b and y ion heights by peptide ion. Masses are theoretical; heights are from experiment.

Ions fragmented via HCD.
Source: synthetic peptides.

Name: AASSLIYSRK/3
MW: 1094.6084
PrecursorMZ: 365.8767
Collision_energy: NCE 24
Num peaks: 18
143.081 23 b2
147.113 2 y1
230.114 1 b3
277.158 5 y4^2+
303.214 2 y2
317.146 1 b4
333.700 8 y5^2+
390.242 38 y6^2+
390.246 38 y3
430.230 2 b5
433.758 19 y7^2+
477.274 80 y8^2+
512.793 39 y9^2+
553.309 100 y4
666.393 60 y5
779.477 15 y6
866.509 5 y7
953.541 1 y8

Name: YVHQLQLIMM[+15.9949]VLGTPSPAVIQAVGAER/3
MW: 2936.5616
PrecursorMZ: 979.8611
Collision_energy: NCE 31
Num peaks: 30
175.119 10 y1
400.198 6 b3
432.220 23 y4
498.287 11 b8^2+
528.257 10 b4
531.289 14 y5
555.817 31 y11^2+
563.807 15 b9^2+
599.333 5 y12^2+
602.326 15 y6
637.325 29 b10^2+
641.341 14 b5
647.859 17 y13^2+
686.859 13 b11^2+
698.383 8 y14^2+
730.384 25 y7
769.399 14 b6
822.436 5 b14^2+
843.468 25 y8
882.483 24 b7
942.537 13 y9
995.567 30 b8
1110.627 39 y11
1126.608 11 b9
1197.659 14 y12
1273.643 11 b10
1294.711 100 y13
1372.712 11 b11
1395.759 7 y14
1452.781 32 y15

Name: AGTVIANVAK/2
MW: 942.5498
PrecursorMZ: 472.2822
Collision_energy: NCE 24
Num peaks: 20
129.066 4 b2
147.113 6 y1
218.150 8 y2
230.114 22 b3
308.195 4 y6^2+
317.218 3 y3
329.182 13 b4
357.729 9 y7^2+
408.253 6 y8^2+
431.261 9 y4
436.764 1 y9^2+
442.266 3 b5
502.298 49 y5
513.303 1 b6
615.382 100 y6
627.346 1 b7
714.451 23 y7
726.414 1 b8
815.499 3 y8
872.520 3 y9

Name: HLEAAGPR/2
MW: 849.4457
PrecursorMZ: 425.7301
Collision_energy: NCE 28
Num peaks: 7
175.119 18 y1
251.150 53 b2
380.193 6 b3
400.230 6 y4
471.267 19 y5
600.310 100 y6
713.394 61 y7

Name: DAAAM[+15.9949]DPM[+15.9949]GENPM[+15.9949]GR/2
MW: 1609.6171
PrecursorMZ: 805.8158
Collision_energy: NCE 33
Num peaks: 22
175.119 5 y1
187.071 37 b2
232.140 24 y2
258.108 83 b3
329.146 51 b4
379.176 5 y3
476.229 64 y4
510.716 81 y9^2+
568.229 10 y10^2+
590.271 42 y5
641.747 7 y11^2+
677.265 7 y12^2+
688.261 3 b7
712.784 4 y13^2+
719.314 8 y6
776.336 38 y7
835.296 5 b8
923.371 10 y8
1020.424 100 y9
1135.451 33 y10
1282.486 10 y11
1353.523 3 y12